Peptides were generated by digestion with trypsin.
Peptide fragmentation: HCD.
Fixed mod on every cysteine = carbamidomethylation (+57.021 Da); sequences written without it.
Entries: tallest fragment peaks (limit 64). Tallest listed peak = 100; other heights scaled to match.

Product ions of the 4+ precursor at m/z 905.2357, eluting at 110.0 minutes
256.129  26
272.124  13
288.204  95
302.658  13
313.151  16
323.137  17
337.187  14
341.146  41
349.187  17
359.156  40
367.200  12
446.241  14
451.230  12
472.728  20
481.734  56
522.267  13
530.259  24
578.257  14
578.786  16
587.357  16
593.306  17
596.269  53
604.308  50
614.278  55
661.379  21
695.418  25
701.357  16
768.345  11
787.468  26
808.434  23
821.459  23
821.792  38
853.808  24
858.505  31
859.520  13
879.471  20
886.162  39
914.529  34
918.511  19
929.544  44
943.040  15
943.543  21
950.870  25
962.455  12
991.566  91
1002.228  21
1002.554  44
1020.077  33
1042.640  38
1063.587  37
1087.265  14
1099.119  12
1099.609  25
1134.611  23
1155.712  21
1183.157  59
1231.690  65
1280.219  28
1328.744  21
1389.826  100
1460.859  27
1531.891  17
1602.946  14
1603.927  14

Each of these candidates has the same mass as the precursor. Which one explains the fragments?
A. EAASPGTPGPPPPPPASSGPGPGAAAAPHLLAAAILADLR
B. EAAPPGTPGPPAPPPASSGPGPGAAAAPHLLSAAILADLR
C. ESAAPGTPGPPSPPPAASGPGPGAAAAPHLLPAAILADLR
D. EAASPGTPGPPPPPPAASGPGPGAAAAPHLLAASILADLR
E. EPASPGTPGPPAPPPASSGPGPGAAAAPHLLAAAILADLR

D, sequence EAASPGTPGPPPPPPAASGPGPGAAAAPHLLAASILADLR.

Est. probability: 0.99
Peaks accounted for: {"ASP internal": 256.129, "b3": 272.124, "y2": 288.204, "ASPG internal": 313.151, "PPAA internal": 337.187, "b4-18": 341.146, "PGPP internal": 349.187, "b4": 359.156, "PGPPP internal": 446.241, "PGPGAA internal": 451.230, "y5": 587.357, "b7-18": 596.269, "b7": 614.278, "y21^3+": 661.379, "y13^2+": 695.418, "b9": 768.345, "y7": 787.468, "y27^3+": 821.459, "y27^3+ isotope": 821.792, "y28^3+": 853.808, "y8": 858.505, "y29^3+": 886.162, "y19^2+": 914.529, "y30^3+": 918.511, "y9": 929.544, "y20^2+": 943.040, "y20^2+ isotope": 943.543, "y31^3+": 950.870, "b11": 962.455, "y21^2+": 991.566, "y33^3+": 1002.228, "y33^3+ isotope": 1002.554, "y22^2+": 1020.077, "y10": 1042.640, "y23^2+": 1063.587, "y36^3+": 1087.265, "y24^2+": 1099.119, "y25^2+": 1134.611, "y11": 1155.712, "y26^2+": 1183.157, "y27^2+": 1231.690, "y28^2+": 1280.219, "y29^2+": 1328.744, "y13": 1389.826, "y14": 1460.859, "y15": 1531.891, "y16": 1602.946}